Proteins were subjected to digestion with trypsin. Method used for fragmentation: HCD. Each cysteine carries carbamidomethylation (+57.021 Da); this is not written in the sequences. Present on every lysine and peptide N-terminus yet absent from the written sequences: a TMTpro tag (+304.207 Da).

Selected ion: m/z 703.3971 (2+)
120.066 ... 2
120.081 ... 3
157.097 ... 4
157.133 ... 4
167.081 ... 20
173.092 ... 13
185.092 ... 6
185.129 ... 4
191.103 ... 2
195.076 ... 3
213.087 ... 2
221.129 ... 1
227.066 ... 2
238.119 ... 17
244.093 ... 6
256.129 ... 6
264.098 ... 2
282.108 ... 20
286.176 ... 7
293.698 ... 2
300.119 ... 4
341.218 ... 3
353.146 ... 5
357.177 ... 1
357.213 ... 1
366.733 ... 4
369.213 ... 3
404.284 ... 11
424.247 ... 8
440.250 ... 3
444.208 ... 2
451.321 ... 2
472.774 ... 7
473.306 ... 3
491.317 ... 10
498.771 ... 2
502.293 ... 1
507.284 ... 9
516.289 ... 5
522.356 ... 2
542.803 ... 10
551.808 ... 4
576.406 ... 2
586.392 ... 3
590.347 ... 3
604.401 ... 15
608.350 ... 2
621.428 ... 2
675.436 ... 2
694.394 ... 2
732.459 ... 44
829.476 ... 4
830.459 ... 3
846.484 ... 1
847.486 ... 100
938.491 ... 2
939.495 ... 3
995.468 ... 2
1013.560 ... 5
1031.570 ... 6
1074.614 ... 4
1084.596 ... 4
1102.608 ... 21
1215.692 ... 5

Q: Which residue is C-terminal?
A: T = threonine.

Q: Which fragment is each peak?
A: 120.066 y1, 157.097 internal PS-CO, 157.133 internal AL-CO, 167.081 internal PS-H2O, 173.092 y2-H2O, 185.092 internal PS, 185.129 internal AL, 191.103 y2, 213.087 internal DP, 238.119 internal PSA-H2O, 244.093 internal QD, 256.129 internal PSA, 282.108 internal DPS-H2O, 286.176 y3-H2O, 300.119 internal DPS, 357.177 internal LQD, 357.213 y4-H2O, 369.213 internal PSAL, 404.284 b1, 440.250 internal PSALA, 444.208 internal SLQD, 473.306 b2-H2O, 491.317 b2, 576.406 a3, 586.392 b3-H2O, 604.401 b3, 694.394 p-H2O^2, 732.459 b4, 829.476 b5-H2O, 830.459 b5-NH3, 847.486 b5, 1013.560 b7-H2O, 1031.570 b7, 1074.614 a8, 1084.596 b8-H2O, 1102.608 b8, 1215.692 b9

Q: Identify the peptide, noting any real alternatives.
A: VSLQDPSALAT
Reliability: 0.99

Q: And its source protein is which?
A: Microtubule-associated protein 2 (Map2, P20357), residues 350 to 360.

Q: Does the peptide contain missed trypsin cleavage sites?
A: No missed cleavages.